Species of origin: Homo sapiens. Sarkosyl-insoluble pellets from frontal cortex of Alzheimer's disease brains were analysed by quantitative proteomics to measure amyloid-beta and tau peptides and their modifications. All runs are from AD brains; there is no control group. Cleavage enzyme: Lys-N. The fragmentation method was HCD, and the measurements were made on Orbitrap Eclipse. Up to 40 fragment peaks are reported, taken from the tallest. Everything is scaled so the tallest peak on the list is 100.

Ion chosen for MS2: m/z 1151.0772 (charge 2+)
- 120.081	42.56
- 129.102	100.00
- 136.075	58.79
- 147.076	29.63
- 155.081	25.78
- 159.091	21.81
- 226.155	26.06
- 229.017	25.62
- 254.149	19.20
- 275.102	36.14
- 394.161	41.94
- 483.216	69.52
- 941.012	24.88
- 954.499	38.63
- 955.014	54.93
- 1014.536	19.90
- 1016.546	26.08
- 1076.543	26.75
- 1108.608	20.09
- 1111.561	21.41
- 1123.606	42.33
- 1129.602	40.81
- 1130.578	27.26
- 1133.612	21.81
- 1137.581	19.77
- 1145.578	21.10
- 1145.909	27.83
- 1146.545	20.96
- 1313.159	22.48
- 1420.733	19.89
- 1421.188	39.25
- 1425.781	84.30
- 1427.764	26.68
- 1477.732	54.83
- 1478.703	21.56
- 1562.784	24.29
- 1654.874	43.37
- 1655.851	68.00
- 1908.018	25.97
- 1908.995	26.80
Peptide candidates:
  (ac)-SYTPGVGGDPAQLAQRISSNIQ [0.60]
Precursor neutral mass: 2300.140 Da
Assigned peaks: y1 +Q = 147.076; y9 = 1016.546; y13 = 1425.781; y19^2 = 954.499; b3 +(ac)-SYT = 394.161; b2-H2O = 275.102; internal PGV = 254.149; internal PGVGGD = 483.216; Imm-Y = 136.075